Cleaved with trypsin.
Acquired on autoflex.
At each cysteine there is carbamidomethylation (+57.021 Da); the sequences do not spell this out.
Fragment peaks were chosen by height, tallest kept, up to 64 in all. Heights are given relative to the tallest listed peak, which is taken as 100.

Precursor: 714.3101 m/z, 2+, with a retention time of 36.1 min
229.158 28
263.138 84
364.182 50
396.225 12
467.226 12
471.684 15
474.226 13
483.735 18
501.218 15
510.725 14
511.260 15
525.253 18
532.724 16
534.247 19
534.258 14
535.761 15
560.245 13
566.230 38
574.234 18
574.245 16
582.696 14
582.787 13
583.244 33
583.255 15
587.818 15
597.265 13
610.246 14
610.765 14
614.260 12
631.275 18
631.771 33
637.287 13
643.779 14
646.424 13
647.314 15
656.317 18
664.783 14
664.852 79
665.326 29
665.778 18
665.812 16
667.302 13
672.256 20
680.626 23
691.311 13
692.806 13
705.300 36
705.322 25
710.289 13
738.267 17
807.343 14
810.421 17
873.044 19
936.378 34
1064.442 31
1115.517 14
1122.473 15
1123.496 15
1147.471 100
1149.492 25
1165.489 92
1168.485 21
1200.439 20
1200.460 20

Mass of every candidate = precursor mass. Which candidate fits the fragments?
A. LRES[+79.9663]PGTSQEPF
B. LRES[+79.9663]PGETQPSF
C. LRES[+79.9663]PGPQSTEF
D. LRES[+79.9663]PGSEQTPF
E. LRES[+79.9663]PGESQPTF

Pick D, LRES[+79.9663]PGSEQTPF. For the b and y ions, the match counts are 5 for A, 2 for B, 2 for C, 10 for D and 6 for E.

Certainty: fairly high
Marked peaks:
1147.471 b10-H2O
1165.489 b10
263.138 y2
364.182 y3
566.230 b4
705.300 precursor-H2O++
936.378 b8
583.244 b10++
631.771 b11++
1064.442 b9
665.326 precursor-H3PO4++
483.735 b9-H3PO4++
574.245 b10-H2O++
532.724 b9++
534.258 b10-H3PO4++
807.343 b7
582.787 b11-H3PO4++
474.226 y4-H2O